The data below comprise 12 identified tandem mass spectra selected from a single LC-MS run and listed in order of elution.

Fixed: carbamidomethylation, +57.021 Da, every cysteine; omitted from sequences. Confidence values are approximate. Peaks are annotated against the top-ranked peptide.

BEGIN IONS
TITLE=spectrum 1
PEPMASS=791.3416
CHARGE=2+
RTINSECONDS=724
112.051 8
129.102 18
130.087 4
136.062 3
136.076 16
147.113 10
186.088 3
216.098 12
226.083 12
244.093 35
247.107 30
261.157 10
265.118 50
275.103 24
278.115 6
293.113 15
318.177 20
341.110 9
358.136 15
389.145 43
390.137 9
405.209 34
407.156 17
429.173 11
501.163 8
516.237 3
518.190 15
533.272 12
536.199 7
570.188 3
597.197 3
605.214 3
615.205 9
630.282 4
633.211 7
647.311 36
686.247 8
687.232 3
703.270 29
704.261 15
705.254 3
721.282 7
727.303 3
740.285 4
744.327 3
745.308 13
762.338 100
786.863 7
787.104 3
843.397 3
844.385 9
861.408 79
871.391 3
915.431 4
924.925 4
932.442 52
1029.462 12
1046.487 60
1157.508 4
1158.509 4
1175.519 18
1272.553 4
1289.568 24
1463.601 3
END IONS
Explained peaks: 147.113 = y1 +K, 261.157 = y2 +N, 318.177 = y3 +G, 405.209 = y4 +S, 533.272 = y5 +Q, 647.311 = y6 +N, 762.338 = y7 +D, 861.408 = y8 +V, 932.442 = y9 +A, 1046.487 = y10 +N, 1175.519 = y11 +E, 1289.568 = y12 +N, 293.113 = b2 +EY, 407.156 = b3 +N, 536.199 = b4 +E, 721.282 = b6 +NA, 129.102 = y1-H2O, 130.087 = y1-NH3, 516.237 = y5-NH3, 630.282 = y6-NH3, 744.327 = y7-H2O, 745.308 = y7-NH3, 843.397 = y8-H2O, 844.385 = y8-NH3, 1029.462 = y10-NH3, 1157.508 = y11-H2O, 1158.509 = y11-NH3, 1272.553 = y12-NH3, 275.103 = b2-H2O, 389.145 = b3-H2O, 518.190 = b4-H2O, 633.211 = b5-NH3, 703.270 = b6-H2O, 265.118 = a2, 186.088 = int(NA), 216.098 = int(QS), 226.083 = int(NE-H2O), 244.093 = int(NE), 278.115 = int(YN), 358.136 = int(NEN), 429.173 = int(NENA), 136.076 = Imm-Y
Candidates, best first:
#1 EYNENAVDNQSGNK [99%]

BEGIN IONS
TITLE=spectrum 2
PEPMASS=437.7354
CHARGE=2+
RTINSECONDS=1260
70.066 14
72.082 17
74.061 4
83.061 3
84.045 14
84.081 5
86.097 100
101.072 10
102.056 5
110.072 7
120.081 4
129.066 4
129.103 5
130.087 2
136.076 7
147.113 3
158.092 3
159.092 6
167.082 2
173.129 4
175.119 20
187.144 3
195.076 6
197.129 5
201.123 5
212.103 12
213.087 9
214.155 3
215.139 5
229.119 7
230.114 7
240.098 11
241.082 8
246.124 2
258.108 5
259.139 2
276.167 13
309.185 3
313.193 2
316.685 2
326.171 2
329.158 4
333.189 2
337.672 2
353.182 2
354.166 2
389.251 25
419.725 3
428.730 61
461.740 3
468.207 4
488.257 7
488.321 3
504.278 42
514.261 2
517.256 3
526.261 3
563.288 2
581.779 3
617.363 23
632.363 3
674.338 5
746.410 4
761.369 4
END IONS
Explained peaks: 175.119 = y1 +R, 276.167 = y2 +T, 389.251 = y3 +L, 504.278 = y4 +D, 617.363 = y5 +I, 309.185 = y5^2+, 746.410 = y6 +E, 258.108 = b2 +QE, 158.092 = y1-NH3, 259.139 = y2-NH3, 240.098 = b2-H2O, 241.082 = b2-NH3, 353.182 = b3-H2O, 354.166 = b3-NH3, 468.207 = b4-H2O, 101.072 = a1, 230.114 = a2, 428.730 = precursor-H2O^2+, 187.144 = int(LT-CO), 197.129 = int(LT-H2O), 201.123 = int(ID-CO), 215.139 = int(LT), 229.119 = int(ID), 74.061 = Imm-T, 84.045 = Imm-E-H2O, 86.097 = Imm-L/I, 102.056 = Imm-E
Candidates, best first:
#1 QEIDLTR [99%]

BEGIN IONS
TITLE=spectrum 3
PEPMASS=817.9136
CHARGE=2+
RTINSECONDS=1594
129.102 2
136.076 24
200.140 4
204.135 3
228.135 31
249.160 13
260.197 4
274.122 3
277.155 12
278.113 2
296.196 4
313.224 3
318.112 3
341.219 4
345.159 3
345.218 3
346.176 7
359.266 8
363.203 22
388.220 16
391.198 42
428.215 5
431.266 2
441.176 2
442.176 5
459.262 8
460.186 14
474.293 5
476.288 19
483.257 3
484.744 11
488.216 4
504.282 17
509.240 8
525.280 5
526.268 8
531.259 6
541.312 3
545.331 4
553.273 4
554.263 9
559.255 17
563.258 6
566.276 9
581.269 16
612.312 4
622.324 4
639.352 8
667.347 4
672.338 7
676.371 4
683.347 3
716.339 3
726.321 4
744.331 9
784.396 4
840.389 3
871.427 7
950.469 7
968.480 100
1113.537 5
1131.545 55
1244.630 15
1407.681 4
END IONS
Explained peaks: 204.135 = y2 +GK, 388.220 = y4 +PS, 525.280 = y5 +H, 612.312 = y6 +S, 683.347 = y7 +A, 784.396 = y8 +T, 871.427 = y9 +S, 968.480 = y10 +P, 484.744 = y10^2+, 1131.545 = y11 +Y, 566.276 = y11^2+, 1244.630 = y12 +I, 1407.681 = y13 +Y, 228.135 = b3 +GGI, 391.198 = b4 +Y, 504.282 = b5 +I, 667.347 = b6 +Y, 129.102 = y1-H2O, 950.469 = y10-H2O, 1113.537 = y11-H2O, 200.140 = a3, 363.203 = a4, 476.288 = a5, 639.352 = a6, 249.160 = int(IY-CO), 277.155 = int(IY), 581.269 = int(PSTASH), 136.076 = Imm-Y
Candidates, best first:
#1 GGIYIYPSTASHPSGK [99%]

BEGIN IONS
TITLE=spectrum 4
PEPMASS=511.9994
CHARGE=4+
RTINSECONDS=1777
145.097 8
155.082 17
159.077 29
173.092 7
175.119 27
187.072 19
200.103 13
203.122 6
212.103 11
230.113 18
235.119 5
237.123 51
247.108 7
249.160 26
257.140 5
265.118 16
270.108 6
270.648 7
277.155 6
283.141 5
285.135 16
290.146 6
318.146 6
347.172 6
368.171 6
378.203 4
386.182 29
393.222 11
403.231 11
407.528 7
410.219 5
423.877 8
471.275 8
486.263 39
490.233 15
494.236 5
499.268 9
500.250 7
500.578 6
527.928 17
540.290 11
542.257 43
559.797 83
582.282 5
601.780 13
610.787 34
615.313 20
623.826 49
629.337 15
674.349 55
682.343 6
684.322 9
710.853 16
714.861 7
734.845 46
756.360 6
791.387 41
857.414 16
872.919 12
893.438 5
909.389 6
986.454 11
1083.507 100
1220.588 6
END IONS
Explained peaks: 175.119 = y1 +R, 290.146 = y2 +D, 403.231 = y3 +I, 540.290 = y4 +H, 270.648 = y4^2+, 756.360 = y6 +SE, 857.414 = y7 +T, 986.454 = y8 +E, 1083.507 = y9 +P, 542.257 = y9^2+, 610.787 = y10^2+ +H, 407.528 = y10^3+, 684.322 = y11^2+ +F, 734.845 = y12^2+ +T, 490.233 = y12^3+, 791.387 = y13^2+ +I, 527.928 = y13^3+, 872.919 = y14^2+ +Y, 582.282 = y14^3+, 494.236 = y17^4+ +GAT, 200.103 = b3 +AGA, 601.780 = y10-H2O^2+, 283.141 = b4-H2O, 145.097 = int(AT-CO), 155.082 = int(AT-H2O), 173.092 = int(AT), 212.103 = int(GAT-H2O), 230.113 = int(GAT), 235.119 = int(HP), 237.123 = int(TY-CO), 247.108 = int(TY-H2O), 249.160 = int(YI-CO), 257.140 = int(FH-CO), 265.118 = int(TY), 277.155 = int(YI), 285.135 = int(FH), 368.171 = int(TFH-H2O), 378.203 = int(TYI), 386.182 = int(TFH), 499.268 = int(ITFH)
Candidates, best first:
#1 AGATYITFHPETSEHIDR [99%]

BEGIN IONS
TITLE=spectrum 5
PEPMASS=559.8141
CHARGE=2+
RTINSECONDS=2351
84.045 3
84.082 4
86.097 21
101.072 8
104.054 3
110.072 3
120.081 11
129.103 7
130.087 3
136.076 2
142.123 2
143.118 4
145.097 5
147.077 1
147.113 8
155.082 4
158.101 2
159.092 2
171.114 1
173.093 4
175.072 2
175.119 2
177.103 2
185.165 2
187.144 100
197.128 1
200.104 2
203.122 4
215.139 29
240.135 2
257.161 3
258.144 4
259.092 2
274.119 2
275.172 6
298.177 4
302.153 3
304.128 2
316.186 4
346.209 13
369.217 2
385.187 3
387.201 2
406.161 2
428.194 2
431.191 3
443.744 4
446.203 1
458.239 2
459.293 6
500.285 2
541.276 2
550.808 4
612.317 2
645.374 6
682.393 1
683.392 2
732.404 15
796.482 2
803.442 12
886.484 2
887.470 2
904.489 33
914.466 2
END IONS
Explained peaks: 147.113 = y1 +K, 275.172 = y2 +Q, 346.209 = y3 +A, 459.293 = y4 +L, 645.374 = y5 +W, 732.404 = y6 +S, 803.442 = y7 +A, 904.489 = y8 +T, 215.139 = b2 +TL, 316.186 = b3 +T, 129.103 = y1-H2O, 130.087 = y1-NH3, 257.161 = y2-H2O, 258.144 = y2-NH3, 886.484 = y8-H2O, 887.470 = y8-NH3, 443.744 = y8-H2O^2+, 500.285 = y9-H2O^2+, 197.128 = b2-H2O, 298.177 = b3-H2O, 369.217 = b4-H2O, 187.144 = a2, 550.808 = precursor-H2O^2+, 145.097 = int(TA-CO), 155.082 = int(TA-H2O), 173.093 = int(TA), 200.104 = int(AQ), 274.119 = int(SW), 387.201 = int(SWL), 446.203 = int(TASW), 458.239 = int(ASWL), 84.045 = Imm-Q-NH3, 84.082 = Imm-K-NH3, 86.097 = Imm-L/I, 101.072 = Imm-Q, 159.092 = Imm-W
Candidates, best first:
#1 TLTASWLAQK [99%]

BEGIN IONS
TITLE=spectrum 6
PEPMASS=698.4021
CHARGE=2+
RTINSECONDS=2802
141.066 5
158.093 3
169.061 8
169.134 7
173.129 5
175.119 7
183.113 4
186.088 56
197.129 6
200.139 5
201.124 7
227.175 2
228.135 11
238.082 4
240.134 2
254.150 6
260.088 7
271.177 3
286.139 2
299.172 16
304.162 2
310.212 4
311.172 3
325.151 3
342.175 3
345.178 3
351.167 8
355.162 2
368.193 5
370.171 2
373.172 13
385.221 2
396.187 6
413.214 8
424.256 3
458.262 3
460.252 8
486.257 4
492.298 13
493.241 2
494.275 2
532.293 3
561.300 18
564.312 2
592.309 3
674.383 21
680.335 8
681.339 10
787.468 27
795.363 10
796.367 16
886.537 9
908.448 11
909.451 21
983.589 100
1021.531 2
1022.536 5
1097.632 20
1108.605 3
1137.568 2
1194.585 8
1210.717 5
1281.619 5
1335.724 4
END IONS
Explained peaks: 175.119 = y1 +R, 304.162 = y2 +E, 460.252 = y4 +GV, 561.300 = y5 +T, 674.383 = y6 +I, 787.468 = y7 +L, 886.537 = y8 +V, 983.589 = y9 +P, 492.298 = y9^2+, 1097.632 = y10 +N, 1210.717 = y11 +L, 186.088 = b2 +AN, 299.172 = b3 +L, 413.214 = b4 +N, 385.221 = y3-H2O, 169.061 = b2-NH3, 396.187 = b4-NH3, 493.241 = b5-NH3, 592.309 = b6-NH3, 158.093 = a2, 271.177 = a3, 169.134 = int(PV-CO), 197.129 = int(PV), 200.139 = int(NL-CO), 227.175 = int(LI), 228.135 = int(NL), 286.139 = int(GVE), 310.212 = int(PVL), 311.172 = int(NPV), 342.175 = int(NLN), 424.256 = int(LNPV)
Candidates, best first:
#1 ANLNPVLITGVER [99%]
Probably co-isolated: LSGDILDGETAFR, charge 2, m/z 697.35; its peaks: 201.124 = b2, 373.172 = b4, 486.257 = b5, 494.275 = y4, 680.335 = y6, 795.363 = y7, 908.448 = y8, 1021.531 = y9

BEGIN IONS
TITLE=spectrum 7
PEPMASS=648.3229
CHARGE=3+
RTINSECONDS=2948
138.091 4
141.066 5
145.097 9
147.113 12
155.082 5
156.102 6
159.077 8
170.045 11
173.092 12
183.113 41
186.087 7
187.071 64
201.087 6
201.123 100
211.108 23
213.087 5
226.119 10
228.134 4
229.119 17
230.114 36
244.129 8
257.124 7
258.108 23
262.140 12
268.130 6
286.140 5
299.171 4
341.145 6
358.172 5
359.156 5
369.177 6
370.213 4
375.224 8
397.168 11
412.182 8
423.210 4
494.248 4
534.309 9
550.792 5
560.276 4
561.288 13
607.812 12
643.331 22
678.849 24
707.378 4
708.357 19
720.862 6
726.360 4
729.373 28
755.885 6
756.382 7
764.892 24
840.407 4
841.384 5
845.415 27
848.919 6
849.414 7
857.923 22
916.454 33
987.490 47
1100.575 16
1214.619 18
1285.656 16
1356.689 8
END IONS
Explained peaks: 147.113 = y1 +K, 262.140 = y2 +D, 375.224 = y3 +L, 561.288 = y5 +GE, 708.357 = y6 +F, 845.415 = y7 +H, 423.210 = y7^2+, 916.454 = y8 +A, 987.490 = y9 +A, 494.248 = y9^2+, 1100.575 = y10 +L, 550.792 = y10^2+, 1214.619 = y11 +N, 607.812 = y11^2+, 1285.656 = y12 +A, 643.331 = y12^2+, 1356.689 = y13 +A, 678.849 = y13^2+, 729.373 = y14^2+ +T, 764.892 = y15^2+ +A, 857.923 = y17^2+ +GE, 229.119 = b2 +EV, 286.140 = b3 +G, 244.129 = y2-H2O, 720.862 = y14-NH3^2+, 755.885 = y15-H2O^2+, 756.382 = y15-NH3^2+, 848.919 = y17-H2O^2+, 849.414 = y17-NH3^2+, 211.108 = b2-H2O, 268.130 = b3-H2O, 397.168 = b4-H2O, 201.123 = a2, 145.097 = int(AT-CO), 155.082 = int(AT-H2O), 159.077 = int(GE-CO), 173.092 = int(AT), 186.087 = int(AN), 187.071 = int(GE), 201.087 = int(EA), 228.134 = int(NL), 257.124 = int(AAN), 258.108 = int(GEA), 299.171 = int(ANL), 358.172 = int(TAAN), 359.156 = int(GEAT), 370.213 = int(AANL)
Candidates, best first:
#1 EVGEATAANLAAHFGELDK [99%]

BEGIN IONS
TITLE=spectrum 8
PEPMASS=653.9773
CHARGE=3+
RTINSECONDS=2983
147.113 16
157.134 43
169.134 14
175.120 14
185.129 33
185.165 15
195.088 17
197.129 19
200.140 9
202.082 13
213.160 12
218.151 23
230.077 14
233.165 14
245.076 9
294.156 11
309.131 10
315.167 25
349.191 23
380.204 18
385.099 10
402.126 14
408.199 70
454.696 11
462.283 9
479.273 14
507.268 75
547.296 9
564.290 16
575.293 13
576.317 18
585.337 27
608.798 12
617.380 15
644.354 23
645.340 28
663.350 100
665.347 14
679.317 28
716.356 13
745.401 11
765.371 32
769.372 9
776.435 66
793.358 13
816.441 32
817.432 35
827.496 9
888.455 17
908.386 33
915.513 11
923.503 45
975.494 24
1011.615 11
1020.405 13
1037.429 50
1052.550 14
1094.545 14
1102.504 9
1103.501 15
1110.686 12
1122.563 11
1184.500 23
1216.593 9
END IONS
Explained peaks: 147.113 = y1 +K, 218.151 = y2 +A, 349.191 = y3 +M, 576.317 = y5 +NL, 663.350 = y6 +S, 776.435 = y7 +I, 923.503 = y8 +F, 1052.550 = y9 +E, 195.088 = b2 +HG, 309.131 = b4 +GG, 408.199 = b5 +V, 507.268 = b6 +V, 564.290 = b7 +G, 679.317 = b8 +D, 793.358 = b9 +N, 908.386 = b10 +D, 454.696 = b10^2+, 1037.429 = b11 +E, 1184.500 = b12 +F, 200.140 = y2-H2O, 645.340 = y6-H2O, 380.204 = y7-NH3^2+, 1020.405 = b11-NH3, 479.273 = a6, 765.371 = a9, 202.082 = int(SN), 230.077 = int(DN), 245.076 = int(DE), 315.167 = int(ISN), 402.126 = int(GDND)
Candidates, best first:
#1 HGGGVVGDNDEFISNLMAK [99%]

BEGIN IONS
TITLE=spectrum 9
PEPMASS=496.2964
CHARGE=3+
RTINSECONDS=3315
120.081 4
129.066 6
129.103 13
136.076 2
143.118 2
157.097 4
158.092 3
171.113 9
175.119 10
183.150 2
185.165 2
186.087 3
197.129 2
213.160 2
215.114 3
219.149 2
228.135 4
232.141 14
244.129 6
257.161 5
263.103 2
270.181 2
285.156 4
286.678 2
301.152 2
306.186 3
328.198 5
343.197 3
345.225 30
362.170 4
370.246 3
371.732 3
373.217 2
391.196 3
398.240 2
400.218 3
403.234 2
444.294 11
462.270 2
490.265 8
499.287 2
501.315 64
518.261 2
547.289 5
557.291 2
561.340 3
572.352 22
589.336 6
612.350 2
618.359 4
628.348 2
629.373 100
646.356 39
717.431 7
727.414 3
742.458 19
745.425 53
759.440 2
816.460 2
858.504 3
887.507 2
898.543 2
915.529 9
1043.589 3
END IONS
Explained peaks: 175.119 = y1 +R, 232.141 = y2 +G, 345.225 = y3 +L, 444.294 = y4 +V, 501.315 = y5 +G, 572.352 = y6 +A, 286.678 = y6^2+, 629.373 = y7 +G, 742.458 = y8 +L, 371.732 = y8^2+, 898.543 = y10 +GV, 244.129 = b2 +KD, 391.196 = b3 +F, 490.265 = b4 +V, 589.336 = b5 +V, 646.356 = b6 +G, 745.425 = b7 +V, 373.217 = b7^2+, 858.504 = b8 +L, 915.529 = b9 +G, 1043.589 = b11 +AG, 158.092 = y1-NH3, 215.114 = y2-NH3, 328.198 = y3-NH3, 612.350 = y7-NH3, 628.348 = b6-H2O, 727.414 = b7-H2O, 462.270 = a4, 561.340 = a5, 618.359 = a6, 717.431 = a7, 129.066 = int(GA), 129.103 = int(VG-CO), 143.118 = int(LG-CO), 157.097 = int(VG), 171.113 = int(LG), 185.165 = int(VL-CO), 186.087 = int(GAG), 213.160 = int(VL), 228.135 = int(AGV), 263.103 = int(DF), 270.181 = int(GVL), 285.156 = int(GAGV), 362.170 = int(DFV), 403.234 = int(FVVG), 120.081 = Imm-F
Candidates, best first:
#1 KDFVVGVLGAGVLGR [99%]

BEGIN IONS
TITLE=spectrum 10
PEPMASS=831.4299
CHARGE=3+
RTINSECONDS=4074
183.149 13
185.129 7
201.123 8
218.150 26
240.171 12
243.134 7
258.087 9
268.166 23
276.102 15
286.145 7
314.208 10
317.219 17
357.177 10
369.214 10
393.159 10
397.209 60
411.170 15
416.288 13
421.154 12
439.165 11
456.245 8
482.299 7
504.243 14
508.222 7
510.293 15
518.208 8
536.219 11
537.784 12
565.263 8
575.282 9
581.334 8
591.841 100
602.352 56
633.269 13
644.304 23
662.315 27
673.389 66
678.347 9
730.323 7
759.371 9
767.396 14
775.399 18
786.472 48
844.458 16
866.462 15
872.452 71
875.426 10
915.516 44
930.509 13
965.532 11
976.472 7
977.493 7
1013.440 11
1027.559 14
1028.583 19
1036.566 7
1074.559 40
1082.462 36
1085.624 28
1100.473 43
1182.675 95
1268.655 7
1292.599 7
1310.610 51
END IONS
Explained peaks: 218.150 = y2 +AK, 317.219 = y3 +V, 416.288 = y4 +V, 602.352 = y6 +GE, 673.389 = y7 +A, 786.472 = y8 +I, 915.516 = y9 +E, 1085.624 = y11 +GL, 1182.675 = y12 +P, 591.841 = y12^2+, 930.509 = y19^2+, 1027.559 = y21^2+ +PP, 276.102 = b3 +MGS, 439.165 = b4 +Y, 536.219 = b5 +P, 633.269 = b6 +P, 730.323 = b7 +P, 1013.440 = b10 +PDA, 1100.473 = b11 +S, 1310.610 = b13 +PL, 201.123 = y2-NH3, 421.154 = b4-H2O, 518.208 = b5-H2O, 1082.462 = b11-H2O, 1292.599 = b13-H2O, 411.170 = a4, 508.222 = a5, 185.129 = int(IA), 243.134 = int(LE), 268.166 = int(LPG), 286.145 = int(GEV), 357.177 = int(AGEV), 369.214 = int(ASPL), 397.209 = int(PGLE), 504.243 = int(PPPPD), 510.293 = int(PGLEI), 565.263 = int(PPPDAS), 575.282 = int(PPPPDA), 581.334 = int(PGLEIA)
Candidates, best first:
#1 MGSYPPPPDASPLPGLEIAGEVVAK [99%]

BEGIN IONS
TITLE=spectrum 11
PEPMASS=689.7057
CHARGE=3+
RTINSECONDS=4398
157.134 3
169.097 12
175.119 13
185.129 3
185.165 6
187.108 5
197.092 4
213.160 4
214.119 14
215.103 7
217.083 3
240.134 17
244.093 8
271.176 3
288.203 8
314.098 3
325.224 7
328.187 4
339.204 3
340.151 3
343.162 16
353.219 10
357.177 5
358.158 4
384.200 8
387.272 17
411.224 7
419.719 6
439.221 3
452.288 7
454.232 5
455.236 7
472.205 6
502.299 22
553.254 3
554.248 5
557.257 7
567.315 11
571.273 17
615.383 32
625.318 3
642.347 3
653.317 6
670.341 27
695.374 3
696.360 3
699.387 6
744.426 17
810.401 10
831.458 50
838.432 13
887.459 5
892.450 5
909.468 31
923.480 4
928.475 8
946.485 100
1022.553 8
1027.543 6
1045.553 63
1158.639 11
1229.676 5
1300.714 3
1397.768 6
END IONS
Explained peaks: 175.119 = y1 +R, 288.203 = y2 +L, 387.272 = y3 +V, 502.299 = y4 +D, 615.383 = y5 +I, 744.426 = y6 +E, 831.458 = y7 +S, 946.485 = y8 +D, 1045.553 = y9 +V, 1158.639 = y10 +I, 1229.676 = y11 +A, 1300.714 = y12 +A, 1397.768 = y13 +P, 699.387 = y13^2+, 214.119 = b2 +VN, 343.162 = b3 +E, 571.273 = b5 +ID, 670.341 = b6 +V, 838.432 = b8 +PA, 909.468 = b9 +A, 1022.553 = b10 +I, 271.176 = y2-NH3, 928.475 = y8-H2O, 1027.543 = y9-H2O, 642.347 = y12-NH3^2+, 197.092 = b2-NH3, 439.221 = b4-NH3, 554.248 = b5-NH3, 653.317 = b6-NH3, 892.450 = b9-NH3, 157.134 = int(AI-CO), 169.097 = int(PA), 185.129 = int(AI), 185.165 = int(IV-CO), 187.108 = int(DV-CO), 213.160 = int(IV), 215.103 = int(DV), 217.083 = int(SE), 240.134 = int(PAA), 244.093 = int(NE), 328.187 = int(IDV), 339.204 = int(VPAA), 340.151 = int(EID-H2O), 353.219 = int(PAAI), 357.177 = int(NEI), 358.158 = int(EID), 452.288 = int(PAAIV), 472.205 = int(NEID), 567.315 = int(PAAIVD)
Candidates, best first:
#1 VNEIDVPAAIVDSEIDVLR [99%]

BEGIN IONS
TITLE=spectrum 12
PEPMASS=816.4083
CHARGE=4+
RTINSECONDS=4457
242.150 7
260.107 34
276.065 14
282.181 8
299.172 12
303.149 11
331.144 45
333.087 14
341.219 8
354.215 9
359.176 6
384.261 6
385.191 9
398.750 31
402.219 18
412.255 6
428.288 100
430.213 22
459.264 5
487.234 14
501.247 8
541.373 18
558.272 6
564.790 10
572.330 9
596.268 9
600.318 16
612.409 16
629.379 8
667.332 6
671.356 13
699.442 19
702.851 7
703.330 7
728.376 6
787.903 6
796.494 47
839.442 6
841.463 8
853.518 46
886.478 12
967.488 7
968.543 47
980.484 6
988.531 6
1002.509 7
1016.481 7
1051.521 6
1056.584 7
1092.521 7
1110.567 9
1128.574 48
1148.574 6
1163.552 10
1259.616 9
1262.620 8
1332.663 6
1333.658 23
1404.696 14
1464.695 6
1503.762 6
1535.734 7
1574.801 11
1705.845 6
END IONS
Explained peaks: 428.288 = y4, 541.373 = y5 +L, 612.409 = y6 +A, 699.442 = y7 +S, 796.494 = y8 +P, 398.750 = y8^2+, 853.518 = y9 +G, 968.543 = y10 +D, 1128.574 = y11 +C, 564.790 = y11^2+, 1259.616 = y12 +M, 260.107 = b3 +AGM, 331.144 = b4 +A, 430.213 = b5 +V, 487.234 = b6 +G, 600.318 = b7 +I, 671.356 = b8 +A, 728.376 = b9 +G, 841.463 = b10 +L, 988.531 = b11 +F, 1002.509 = b21^2+, 341.219 = y7-H2O^2+, 1110.567 = y11-H2O, 303.149 = a4, 402.219 = a5, 572.330 = a7, 242.150 = int(GIA), 276.065 = int(CD), 282.181 = int(ALP), 299.172 = int(GIAG), 333.087 = int(CDG), 359.176 = int(GMAV)
Candidates, best first:
#1 AGMAVGIAGLFLEAHPDPANAMCDGPSALPLAK [99%]

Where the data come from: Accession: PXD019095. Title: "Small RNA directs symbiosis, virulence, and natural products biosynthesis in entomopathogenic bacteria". The biological material was derived from Photorhabdus laumondii. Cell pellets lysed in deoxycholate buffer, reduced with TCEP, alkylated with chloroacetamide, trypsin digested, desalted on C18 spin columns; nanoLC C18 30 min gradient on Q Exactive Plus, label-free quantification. Enzymatic digestion was performed using trypsin.